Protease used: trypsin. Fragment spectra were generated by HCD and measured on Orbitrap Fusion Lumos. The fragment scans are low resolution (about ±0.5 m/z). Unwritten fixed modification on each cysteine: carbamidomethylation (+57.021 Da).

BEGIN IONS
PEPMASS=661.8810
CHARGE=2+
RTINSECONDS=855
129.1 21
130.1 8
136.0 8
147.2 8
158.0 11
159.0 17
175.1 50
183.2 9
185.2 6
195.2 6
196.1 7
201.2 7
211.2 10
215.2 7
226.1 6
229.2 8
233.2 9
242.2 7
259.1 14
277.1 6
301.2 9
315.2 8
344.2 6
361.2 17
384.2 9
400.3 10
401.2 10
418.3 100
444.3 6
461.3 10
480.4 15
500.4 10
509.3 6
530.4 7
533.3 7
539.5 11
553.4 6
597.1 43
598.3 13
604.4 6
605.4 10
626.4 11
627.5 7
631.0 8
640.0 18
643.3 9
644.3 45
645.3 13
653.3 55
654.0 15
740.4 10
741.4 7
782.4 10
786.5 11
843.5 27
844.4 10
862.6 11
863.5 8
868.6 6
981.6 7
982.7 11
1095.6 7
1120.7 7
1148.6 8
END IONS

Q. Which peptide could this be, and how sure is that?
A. LPLRGPVENTAR
Conf.: 0.99
Runners-up: -

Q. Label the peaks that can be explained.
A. precursor-H2O++ at 653.3, y1 at 175.1, y8 at 843.5, b4 at 480.4, b8 at 862.6, y7 at 786.5, b10++ at 539.5, y8 iso1 at 844.4, y9++ at 500.4, y4 at 461.3, y11++ at 605.4, b2 at 211.2, a2 at 183.2, b11 at 1148.6, y2-NH3 at 229.2, b8 iso1 at 863.5, a11 at 1120.7, y10-NH3 at 1095.6, y9-H2O at 981.6, a5 at 509.3, y4-NH3 at 444.3

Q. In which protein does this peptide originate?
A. GMP reductase (guaC, Q8X984), residues 295 to 306.

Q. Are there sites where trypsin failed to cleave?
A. 1, located after R4.

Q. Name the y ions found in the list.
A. y1, y4, y7, y8, y9 and y11.

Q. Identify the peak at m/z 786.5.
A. m/z 786.5 corresponds to y7, i.e. the last 7 residues (PVENTAR), charge 1+.